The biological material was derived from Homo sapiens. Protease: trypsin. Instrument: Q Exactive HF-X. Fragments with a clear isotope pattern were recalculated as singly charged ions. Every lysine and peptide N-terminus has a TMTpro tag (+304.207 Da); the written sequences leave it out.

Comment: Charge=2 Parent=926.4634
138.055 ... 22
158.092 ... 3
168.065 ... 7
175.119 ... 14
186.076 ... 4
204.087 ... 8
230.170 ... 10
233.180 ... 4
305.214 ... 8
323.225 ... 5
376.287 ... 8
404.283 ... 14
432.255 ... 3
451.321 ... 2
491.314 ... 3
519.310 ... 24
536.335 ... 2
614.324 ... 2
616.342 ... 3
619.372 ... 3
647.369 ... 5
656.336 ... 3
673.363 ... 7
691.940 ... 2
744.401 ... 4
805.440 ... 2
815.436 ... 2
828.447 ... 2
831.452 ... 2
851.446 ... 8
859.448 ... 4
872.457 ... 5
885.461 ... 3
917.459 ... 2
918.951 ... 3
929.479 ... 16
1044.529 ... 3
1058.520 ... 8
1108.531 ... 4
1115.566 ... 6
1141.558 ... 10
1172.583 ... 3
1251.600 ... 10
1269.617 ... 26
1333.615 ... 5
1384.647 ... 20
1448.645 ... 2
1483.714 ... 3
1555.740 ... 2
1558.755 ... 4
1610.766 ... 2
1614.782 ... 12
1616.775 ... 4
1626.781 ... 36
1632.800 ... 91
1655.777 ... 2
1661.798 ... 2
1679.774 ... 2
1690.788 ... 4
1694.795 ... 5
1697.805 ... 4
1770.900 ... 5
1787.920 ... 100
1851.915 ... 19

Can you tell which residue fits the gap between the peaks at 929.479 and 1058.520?
Taking the difference yields 129.041, in agreement with glutamate (E), residue mass 129.043.

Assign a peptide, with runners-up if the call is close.
VDQM(ox)EGGAAGPSASVR
How sure: 99%

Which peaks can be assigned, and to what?
y1-NH3 158.092; y1 175.119; tag ion 305.214; a1 376.287; b1 404.283; y4 432.255; a2 491.314; b2 519.310; y6 616.342; a3 619.372; b3 647.369; y7-NH3 656.336; y7 673.363; y8 744.401; y9 815.436; b5-CH4SO 859.448; y10 872.457; parent-H2O++ 917.459; y11 929.479; b8-CH4SO 1044.529; y12 1058.520; b8 1108.531; b9-CH4SO 1115.566; y13-CH4SO 1141.558; b10-CH4SO 1172.583; y14-CH4SO 1269.617; y15-CH4SO 1384.647; y15 1448.645; parent 1851.915

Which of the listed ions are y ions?
y1, y4, y6, y7, y8, y9, y10, y11, y12 and y15.

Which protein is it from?
SUN domain-containing protein 1 (SUN1, O94901), residues 397 to 412.

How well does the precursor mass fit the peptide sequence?
The m/z calculates to 926.4631, so the error is +0.3 ppm.